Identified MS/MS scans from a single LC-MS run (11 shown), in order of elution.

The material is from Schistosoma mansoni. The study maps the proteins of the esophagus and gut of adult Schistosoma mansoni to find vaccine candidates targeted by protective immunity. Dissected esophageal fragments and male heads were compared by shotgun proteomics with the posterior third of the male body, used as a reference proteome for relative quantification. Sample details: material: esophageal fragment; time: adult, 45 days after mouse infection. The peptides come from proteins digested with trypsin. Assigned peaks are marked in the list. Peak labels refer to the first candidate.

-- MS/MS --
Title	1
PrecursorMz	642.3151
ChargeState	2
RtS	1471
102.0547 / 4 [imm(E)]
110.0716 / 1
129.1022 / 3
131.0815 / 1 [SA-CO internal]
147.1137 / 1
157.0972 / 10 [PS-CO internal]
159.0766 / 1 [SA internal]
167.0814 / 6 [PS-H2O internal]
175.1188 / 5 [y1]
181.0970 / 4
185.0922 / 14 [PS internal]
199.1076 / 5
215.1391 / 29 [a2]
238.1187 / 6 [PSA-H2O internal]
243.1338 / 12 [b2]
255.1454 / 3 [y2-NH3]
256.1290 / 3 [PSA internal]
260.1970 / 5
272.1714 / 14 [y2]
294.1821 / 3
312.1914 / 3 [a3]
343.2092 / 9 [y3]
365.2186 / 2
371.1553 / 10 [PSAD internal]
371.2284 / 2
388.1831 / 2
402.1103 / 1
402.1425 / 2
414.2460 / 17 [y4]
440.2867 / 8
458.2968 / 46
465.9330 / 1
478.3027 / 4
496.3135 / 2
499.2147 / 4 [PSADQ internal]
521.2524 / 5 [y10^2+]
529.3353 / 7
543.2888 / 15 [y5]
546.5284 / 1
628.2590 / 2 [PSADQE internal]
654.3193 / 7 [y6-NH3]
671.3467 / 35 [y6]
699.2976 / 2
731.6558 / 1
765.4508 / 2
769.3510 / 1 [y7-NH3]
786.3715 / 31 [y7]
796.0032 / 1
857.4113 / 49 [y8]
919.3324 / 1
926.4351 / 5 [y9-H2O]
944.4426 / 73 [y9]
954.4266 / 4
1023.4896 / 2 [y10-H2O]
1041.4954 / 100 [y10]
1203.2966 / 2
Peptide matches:
1. IEPSADQEAAPR [0.99]
Matched intensity: 81%
Protein match: Vesicular integral-membrane protein vip36 (Mannose-binding lectin 2)-related (G4M103)
Neutral mass: 1282.616 Da

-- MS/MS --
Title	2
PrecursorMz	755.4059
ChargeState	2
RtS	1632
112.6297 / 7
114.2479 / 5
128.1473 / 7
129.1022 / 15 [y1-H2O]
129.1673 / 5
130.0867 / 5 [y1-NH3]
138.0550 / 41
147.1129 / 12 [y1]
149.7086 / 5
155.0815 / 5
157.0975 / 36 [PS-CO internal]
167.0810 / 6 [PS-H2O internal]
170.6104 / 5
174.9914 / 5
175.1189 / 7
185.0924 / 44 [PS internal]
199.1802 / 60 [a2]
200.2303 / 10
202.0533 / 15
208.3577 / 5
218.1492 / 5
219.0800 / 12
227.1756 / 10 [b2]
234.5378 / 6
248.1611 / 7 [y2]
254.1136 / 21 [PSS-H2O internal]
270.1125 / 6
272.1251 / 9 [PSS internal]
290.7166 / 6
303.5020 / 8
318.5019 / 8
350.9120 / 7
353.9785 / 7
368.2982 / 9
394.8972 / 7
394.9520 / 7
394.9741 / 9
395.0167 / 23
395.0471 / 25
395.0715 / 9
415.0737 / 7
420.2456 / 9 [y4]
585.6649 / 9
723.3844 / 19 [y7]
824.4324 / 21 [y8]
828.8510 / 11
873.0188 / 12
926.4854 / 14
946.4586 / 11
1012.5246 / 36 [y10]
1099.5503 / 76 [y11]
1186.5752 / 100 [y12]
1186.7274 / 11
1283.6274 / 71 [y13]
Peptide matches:
1. ILPSSSTTTTTATTK [0.99]
Matched intensity: 61%
Protein match: N-terminal kinase-like protein (A0A3Q0KU05)
Neutral mass: 1508.797 Da

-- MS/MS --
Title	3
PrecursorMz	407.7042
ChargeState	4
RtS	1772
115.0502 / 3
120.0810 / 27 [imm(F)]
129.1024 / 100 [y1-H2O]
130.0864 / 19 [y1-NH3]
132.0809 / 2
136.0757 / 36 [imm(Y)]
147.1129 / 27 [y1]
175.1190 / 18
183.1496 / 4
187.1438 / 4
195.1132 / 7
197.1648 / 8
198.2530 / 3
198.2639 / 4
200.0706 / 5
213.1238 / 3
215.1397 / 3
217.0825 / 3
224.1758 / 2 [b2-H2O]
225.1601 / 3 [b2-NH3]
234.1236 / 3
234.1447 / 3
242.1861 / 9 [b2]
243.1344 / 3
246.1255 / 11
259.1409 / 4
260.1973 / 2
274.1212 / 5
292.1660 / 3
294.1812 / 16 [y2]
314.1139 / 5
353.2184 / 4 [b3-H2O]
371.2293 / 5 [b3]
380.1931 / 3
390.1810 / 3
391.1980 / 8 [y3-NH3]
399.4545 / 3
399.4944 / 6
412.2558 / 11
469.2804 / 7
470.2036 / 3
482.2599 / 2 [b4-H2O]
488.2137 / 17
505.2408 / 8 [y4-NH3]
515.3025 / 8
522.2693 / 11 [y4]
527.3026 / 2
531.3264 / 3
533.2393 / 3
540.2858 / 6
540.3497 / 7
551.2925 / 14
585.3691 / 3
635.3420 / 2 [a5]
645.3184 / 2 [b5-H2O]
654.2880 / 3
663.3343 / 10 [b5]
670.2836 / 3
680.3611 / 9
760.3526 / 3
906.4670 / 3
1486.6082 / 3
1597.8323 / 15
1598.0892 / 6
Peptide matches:
1. KLEEYKDEANNFK [0.99]
Matched intensity: 55%
Protein match: Kinesin heavy chain (A0A3Q0KBF8)
Neutral mass: 1626.788 Da

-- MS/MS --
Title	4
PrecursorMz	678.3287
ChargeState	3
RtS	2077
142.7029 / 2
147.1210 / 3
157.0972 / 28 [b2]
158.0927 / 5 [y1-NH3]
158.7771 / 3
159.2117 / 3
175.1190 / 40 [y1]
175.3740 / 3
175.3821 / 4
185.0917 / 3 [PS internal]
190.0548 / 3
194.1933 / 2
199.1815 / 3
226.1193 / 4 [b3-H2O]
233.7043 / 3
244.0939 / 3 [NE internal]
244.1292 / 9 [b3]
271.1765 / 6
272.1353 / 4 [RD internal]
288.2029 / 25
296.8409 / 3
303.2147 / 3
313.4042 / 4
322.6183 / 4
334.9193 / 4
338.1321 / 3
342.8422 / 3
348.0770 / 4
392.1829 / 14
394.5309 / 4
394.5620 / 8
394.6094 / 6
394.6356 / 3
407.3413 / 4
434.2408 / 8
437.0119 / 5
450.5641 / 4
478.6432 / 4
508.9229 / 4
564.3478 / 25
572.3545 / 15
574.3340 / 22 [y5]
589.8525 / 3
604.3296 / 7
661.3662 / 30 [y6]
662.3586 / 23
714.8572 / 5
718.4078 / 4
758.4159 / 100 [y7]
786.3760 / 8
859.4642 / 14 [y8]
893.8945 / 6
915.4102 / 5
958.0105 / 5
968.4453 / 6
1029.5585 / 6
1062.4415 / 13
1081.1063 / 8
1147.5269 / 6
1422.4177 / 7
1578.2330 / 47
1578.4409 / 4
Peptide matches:
1. VGSMDNERDGITPSGTLQR [0.90]
Matched intensity: 43%
Neutral mass: 2031.964 Da

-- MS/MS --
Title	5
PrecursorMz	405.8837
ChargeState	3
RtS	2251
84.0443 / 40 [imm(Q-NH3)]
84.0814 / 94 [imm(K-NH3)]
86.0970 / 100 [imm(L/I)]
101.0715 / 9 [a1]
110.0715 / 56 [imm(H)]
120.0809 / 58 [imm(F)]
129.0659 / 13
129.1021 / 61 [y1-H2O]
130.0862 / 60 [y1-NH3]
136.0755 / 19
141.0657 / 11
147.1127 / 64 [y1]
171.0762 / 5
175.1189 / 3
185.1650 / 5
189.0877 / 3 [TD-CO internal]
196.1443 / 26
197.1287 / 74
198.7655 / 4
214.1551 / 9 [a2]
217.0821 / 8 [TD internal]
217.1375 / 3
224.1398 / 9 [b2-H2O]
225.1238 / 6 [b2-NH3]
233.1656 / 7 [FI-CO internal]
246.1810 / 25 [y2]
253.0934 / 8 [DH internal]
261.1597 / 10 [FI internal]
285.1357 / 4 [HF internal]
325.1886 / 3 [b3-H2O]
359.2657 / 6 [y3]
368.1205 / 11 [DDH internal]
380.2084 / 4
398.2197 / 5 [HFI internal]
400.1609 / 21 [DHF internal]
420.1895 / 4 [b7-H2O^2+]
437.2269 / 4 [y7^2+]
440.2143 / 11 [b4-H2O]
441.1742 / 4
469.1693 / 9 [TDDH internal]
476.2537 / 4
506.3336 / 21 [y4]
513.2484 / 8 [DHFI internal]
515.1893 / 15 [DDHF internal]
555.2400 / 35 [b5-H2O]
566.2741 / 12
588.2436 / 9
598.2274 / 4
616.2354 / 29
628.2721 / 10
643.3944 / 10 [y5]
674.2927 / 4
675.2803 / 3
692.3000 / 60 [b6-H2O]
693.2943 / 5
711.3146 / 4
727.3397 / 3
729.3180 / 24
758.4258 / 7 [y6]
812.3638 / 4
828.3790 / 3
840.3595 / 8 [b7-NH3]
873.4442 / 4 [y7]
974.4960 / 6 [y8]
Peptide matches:
1. QLTDDHFIVK [0.99]
Matched intensity: 75%
Protein match: Putative 26s protease regulatory subunit S10b (G4VTJ6)
Neutral mass: 1214.629 Da

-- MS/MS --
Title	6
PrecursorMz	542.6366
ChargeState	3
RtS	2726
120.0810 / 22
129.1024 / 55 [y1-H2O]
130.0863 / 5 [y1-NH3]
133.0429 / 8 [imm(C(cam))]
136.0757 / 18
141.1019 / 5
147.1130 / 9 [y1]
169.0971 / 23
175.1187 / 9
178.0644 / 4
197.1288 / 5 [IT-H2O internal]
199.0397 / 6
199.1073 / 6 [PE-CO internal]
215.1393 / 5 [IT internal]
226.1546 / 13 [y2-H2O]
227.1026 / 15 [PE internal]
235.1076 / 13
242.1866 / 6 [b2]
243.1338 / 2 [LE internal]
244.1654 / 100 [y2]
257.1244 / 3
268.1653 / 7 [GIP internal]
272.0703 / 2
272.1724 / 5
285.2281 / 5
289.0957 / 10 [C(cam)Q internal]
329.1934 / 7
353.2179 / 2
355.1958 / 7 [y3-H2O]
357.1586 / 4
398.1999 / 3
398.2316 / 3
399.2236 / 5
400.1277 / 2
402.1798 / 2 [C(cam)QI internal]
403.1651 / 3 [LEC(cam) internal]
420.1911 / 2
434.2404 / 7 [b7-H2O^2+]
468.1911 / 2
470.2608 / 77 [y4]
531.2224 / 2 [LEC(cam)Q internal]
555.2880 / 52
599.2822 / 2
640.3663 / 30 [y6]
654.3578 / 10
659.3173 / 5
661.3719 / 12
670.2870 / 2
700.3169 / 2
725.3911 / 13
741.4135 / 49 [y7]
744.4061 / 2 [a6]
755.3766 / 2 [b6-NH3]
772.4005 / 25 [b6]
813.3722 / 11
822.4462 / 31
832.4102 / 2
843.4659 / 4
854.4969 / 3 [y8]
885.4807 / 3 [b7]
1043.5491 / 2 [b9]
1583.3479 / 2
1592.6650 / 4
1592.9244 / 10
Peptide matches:
1. IKLEC(cam)QITGIPEPK [0.99]
Matched intensity: 60%
Neutral mass: 1624.888 Da
Probable co-eluting peptide: DFPAVPEGPR (2+, m/z 542.78): y1 175.1187, y2 272.1724, y3 329.1934, y5 555.2880, y6 654.3578, y7 725.3911, b8 813.3722, y8 822.4462

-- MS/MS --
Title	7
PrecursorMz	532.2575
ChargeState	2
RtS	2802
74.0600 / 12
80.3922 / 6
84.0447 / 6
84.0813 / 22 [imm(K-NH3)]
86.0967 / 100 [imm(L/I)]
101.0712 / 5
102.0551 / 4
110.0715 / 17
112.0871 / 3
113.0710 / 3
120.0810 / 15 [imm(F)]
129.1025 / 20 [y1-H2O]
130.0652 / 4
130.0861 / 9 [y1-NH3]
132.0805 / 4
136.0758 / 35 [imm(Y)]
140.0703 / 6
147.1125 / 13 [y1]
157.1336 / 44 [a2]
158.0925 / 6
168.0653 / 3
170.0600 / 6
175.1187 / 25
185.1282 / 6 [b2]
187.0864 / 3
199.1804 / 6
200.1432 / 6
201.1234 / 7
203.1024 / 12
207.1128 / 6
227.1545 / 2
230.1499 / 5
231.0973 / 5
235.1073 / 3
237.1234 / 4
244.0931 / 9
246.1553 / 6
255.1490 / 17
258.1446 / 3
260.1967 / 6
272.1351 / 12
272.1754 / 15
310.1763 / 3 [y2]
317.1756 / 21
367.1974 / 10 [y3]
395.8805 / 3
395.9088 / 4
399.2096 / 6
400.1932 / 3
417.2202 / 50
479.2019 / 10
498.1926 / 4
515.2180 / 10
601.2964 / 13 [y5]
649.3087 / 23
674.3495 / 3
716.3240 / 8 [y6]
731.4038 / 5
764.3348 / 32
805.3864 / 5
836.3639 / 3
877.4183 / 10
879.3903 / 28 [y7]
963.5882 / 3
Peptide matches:
1. AIYDSFGYK [0.90]
Matched intensity: 43%
Neutral mass: 1062.500 Da
Probable co-eluting peptide: WLDGLSC(cam)GR (2+, m/z 532.25): y1 175.1187, y4 479.2019, y6 649.3087, y7 764.3348, y8 877.4183

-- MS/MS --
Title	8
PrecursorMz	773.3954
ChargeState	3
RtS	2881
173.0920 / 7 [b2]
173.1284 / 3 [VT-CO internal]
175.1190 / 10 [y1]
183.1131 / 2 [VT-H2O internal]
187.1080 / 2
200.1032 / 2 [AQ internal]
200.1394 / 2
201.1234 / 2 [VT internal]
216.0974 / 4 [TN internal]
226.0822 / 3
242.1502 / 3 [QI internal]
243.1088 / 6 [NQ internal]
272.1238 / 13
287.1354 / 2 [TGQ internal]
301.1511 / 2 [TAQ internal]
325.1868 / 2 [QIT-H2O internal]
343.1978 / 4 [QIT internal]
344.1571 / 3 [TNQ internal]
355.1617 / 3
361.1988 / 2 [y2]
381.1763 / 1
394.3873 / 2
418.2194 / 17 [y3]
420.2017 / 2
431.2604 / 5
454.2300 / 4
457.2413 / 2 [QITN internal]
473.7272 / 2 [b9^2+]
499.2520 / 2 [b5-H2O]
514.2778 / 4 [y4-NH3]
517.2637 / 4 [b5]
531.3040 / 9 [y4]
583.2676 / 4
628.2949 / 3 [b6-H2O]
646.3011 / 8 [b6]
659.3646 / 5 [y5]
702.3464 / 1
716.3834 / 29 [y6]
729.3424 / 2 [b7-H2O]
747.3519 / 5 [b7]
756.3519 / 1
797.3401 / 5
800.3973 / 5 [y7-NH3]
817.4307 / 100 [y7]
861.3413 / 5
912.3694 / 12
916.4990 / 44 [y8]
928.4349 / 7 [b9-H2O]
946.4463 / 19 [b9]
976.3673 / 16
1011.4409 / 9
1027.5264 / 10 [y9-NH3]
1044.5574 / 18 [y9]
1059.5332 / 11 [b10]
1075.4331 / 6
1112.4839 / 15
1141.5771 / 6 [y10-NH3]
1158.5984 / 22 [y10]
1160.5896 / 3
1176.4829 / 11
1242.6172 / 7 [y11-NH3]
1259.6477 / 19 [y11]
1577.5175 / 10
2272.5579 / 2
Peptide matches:
1. TASKEETAQITNQVTGQIGWR [0.99]
Matched intensity: 75%
Neutral mass: 2317.164 Da
Probable co-eluting peptide: VGDVTVDM(ox)MYGGMR (2+, m/z 773.84): b3 272.1238, y4 420.2017, y5 583.2676, y7 861.3413, y8 976.3673, y9 1075.4331, y10 1176.4829

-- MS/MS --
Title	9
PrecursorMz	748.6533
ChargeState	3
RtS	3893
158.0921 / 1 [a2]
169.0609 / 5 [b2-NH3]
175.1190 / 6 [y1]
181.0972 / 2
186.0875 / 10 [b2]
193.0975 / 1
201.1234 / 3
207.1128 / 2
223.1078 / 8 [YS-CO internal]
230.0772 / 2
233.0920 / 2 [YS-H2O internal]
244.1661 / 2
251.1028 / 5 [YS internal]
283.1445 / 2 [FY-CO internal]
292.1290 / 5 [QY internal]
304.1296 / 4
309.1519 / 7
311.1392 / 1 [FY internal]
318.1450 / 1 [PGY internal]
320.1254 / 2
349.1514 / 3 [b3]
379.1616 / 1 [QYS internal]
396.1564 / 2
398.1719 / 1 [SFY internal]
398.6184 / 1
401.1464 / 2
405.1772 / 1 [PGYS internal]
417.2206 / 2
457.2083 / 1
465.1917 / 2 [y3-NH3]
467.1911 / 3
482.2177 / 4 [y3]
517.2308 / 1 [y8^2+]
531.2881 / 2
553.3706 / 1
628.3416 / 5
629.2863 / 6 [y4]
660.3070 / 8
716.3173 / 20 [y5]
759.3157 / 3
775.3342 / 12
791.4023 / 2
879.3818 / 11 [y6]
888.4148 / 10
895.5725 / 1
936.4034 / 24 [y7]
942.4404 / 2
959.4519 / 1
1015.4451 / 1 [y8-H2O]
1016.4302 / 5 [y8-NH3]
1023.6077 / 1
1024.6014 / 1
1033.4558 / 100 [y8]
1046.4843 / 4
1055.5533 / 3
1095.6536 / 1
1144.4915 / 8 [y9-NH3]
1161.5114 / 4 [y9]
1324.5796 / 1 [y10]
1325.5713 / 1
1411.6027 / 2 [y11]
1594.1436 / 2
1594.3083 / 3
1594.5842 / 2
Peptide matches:
1. GQYSSFYSYQPGYSFC(cam)FR [0.99]
Matched intensity: 70%
Neutral mass: 2242.938 Da

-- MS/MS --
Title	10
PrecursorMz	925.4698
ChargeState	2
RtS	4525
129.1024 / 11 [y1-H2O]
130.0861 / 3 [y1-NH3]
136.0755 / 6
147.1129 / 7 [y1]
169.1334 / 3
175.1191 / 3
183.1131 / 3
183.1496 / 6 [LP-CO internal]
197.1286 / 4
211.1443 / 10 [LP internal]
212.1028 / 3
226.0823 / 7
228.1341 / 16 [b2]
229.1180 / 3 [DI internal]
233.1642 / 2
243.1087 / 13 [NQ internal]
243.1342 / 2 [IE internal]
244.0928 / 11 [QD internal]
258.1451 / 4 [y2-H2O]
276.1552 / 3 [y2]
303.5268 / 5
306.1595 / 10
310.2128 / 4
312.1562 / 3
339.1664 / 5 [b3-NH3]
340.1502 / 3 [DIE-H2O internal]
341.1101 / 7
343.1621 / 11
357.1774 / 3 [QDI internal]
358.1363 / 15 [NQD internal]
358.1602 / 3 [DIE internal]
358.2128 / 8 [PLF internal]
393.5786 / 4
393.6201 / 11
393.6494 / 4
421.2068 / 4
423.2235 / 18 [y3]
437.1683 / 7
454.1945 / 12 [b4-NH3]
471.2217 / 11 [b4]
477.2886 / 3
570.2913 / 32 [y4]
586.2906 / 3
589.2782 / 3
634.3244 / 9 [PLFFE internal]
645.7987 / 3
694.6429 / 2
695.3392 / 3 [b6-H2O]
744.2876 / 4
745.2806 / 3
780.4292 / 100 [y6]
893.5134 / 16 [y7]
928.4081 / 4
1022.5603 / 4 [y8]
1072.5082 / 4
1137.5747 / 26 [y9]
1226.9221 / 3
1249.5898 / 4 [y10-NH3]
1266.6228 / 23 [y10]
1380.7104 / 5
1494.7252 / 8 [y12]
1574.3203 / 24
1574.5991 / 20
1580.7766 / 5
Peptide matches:
1. INQDIEDELPLFFEK [0.90]
Matched intensity: 67%
Protein match: START domain-containing protein (A0A3Q0KTZ3)
Neutral mass: 1848.925 Da

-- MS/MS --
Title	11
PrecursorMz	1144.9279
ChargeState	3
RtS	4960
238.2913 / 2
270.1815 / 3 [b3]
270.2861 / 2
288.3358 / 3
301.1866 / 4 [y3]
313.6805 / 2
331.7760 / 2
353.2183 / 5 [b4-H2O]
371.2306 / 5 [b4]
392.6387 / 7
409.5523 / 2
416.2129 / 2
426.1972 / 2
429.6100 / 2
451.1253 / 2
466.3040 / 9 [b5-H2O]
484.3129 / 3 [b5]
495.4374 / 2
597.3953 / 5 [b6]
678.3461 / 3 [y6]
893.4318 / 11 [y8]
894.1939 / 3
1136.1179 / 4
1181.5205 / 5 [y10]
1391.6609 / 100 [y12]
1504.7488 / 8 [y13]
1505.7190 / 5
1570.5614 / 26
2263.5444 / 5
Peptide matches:
1. AVVTLIGENGILAATDAYGVLPLC(cam)QSQFTEGPK [0.90]
Matched intensity: 68%
Protein match: Aspartate--tRNA ligase, cytoplasmic (G4VJ11)
Neutral mass: 3431.762 Da